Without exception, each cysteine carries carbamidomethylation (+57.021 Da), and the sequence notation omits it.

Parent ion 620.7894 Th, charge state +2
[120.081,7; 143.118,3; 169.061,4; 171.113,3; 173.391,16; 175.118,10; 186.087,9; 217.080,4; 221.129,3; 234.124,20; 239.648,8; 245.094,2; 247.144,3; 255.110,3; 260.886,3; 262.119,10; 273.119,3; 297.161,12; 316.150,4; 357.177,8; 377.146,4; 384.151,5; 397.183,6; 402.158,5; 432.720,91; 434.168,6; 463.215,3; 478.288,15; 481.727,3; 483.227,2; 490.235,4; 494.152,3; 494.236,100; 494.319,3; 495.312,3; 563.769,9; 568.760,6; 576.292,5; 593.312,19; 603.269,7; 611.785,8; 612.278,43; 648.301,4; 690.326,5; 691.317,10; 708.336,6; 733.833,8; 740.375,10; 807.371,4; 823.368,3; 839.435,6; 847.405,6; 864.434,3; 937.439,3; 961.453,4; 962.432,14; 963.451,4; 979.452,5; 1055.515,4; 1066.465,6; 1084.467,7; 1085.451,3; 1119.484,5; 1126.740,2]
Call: NFDGVDDFRR (prob. 99%)
Formula: C53H77N17O18
Calculated monoisotopic mass: 1239.5632 Da
Precursor mass error: +0.8 ppm
Bond coverage: 8 of 9
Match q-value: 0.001
From protein: Transcriptional repressor NrdR (nrdR, A0A0D8FWR1)
Residues: 131-140
Species: Ferrimicrobium acidiphilum
Measured neutral mass: 1239.564 Da
Stretches of unproven order: F8-R9
Matched peaks: immonium F 120.081, y(1) 175.118, a(2) 234.124, b(2)-NH3 245.094, b(2) 262.119, b(3) 377.146, y(7)(2+) 432.720, b(4) 434.168, y(3) 478.288, y(8)-NH3(2+) 481.727, y(8)(2+) 490.235, y(9)(2+) 563.769, y(4)-NH3 576.292, y(4) 593.312, prec-H2O(2+) 611.785, prec-NH3(2+) 612.278, y(5)-H2O 690.326, y(5)-NH3 691.317, y(5) 708.336, y(7)-NH3 847.405, y(7) 864.434, y(8)-H2O 961.453, y(8)-NH3 962.432, y(8) 979.452, b(9) 1066.465

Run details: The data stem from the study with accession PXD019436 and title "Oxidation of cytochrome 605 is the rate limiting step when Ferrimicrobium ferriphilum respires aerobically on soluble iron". The sample was obtained from Ferrimicrobium acidiphilum DSM 19497. Protein digestion was performed with trypsin. Precursors were fragmented using HCD; instrument: Orbitrap Fusion.